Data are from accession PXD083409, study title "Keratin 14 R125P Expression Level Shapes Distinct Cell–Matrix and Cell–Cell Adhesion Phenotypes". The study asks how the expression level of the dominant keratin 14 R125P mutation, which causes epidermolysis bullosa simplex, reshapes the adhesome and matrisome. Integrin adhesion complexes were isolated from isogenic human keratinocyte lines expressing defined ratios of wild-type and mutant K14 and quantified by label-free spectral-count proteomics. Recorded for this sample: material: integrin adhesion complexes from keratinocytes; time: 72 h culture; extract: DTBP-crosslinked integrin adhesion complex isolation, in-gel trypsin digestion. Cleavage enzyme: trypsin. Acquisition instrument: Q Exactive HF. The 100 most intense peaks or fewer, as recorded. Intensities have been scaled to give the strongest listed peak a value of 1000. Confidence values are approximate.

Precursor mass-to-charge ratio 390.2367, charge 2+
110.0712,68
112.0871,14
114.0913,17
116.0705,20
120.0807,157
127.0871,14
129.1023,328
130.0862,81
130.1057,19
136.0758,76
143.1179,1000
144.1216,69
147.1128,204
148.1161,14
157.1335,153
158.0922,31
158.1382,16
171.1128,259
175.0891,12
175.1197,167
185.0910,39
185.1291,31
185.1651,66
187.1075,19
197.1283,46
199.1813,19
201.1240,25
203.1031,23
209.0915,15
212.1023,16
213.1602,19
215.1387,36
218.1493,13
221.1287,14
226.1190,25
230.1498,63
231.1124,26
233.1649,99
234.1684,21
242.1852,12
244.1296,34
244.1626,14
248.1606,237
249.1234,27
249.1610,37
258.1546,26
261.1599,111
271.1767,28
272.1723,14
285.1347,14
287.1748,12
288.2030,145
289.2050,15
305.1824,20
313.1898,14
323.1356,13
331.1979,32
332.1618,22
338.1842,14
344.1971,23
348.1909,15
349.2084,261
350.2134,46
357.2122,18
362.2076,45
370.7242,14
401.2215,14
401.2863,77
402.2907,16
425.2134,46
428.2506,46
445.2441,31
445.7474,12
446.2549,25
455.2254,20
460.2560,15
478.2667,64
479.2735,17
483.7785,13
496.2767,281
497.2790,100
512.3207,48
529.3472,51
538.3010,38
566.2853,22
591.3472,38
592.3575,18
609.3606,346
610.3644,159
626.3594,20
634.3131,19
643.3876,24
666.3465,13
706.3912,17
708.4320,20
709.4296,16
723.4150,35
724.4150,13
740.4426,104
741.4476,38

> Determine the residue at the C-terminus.
Lysine, i.e. K.

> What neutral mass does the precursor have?
That works out to 778.459 Da: (m/z − 1.00728) × 2.

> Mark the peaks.
immonium F at 120.0807, y1-H2O at 129.1023, y1-NH3 at 130.0862, y1-H2O isotope at 130.1057, a2 at 143.1179, a2 isotope at 144.1216, y1 at 147.1128, y1 isotope at 148.1161, b2 at 171.1128, TT-H2O internal at 185.0910, VI-CO internal at 185.1651, TT internal at 203.1031, VI internal at 213.1602, FT-CO internal at 221.1287, y2-H2O at 230.1498, FT-H2O internal at 231.1124, IF-CO internal at 233.1649, IF-CO internal isotope at 234.1684, y2 at 248.1606, FT internal at 249.1234, y2 isotope at 249.1610, IF internal at 261.1599, y5^2+ at 305.1824, y3-H2O at 331.1979, IFT-H2O internal at 344.1971, y3 at 349.2084, y3 isotope at 350.2134, IFT internal at 362.2076, y4-H2O at 478.2667, y4-H2O isotope at 479.2735, y4 at 496.2767, y4 isotope at 497.2790, y5-H2O at 591.3472, y5 at 609.3606, y5 isotope at 610.3644, y6 at 708.4320, y6 isotope at 709.4296

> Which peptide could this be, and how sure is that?
AVIFTTK
Match confidence: secure, 99%
Other contenders: none in contention

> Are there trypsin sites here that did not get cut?
No, none.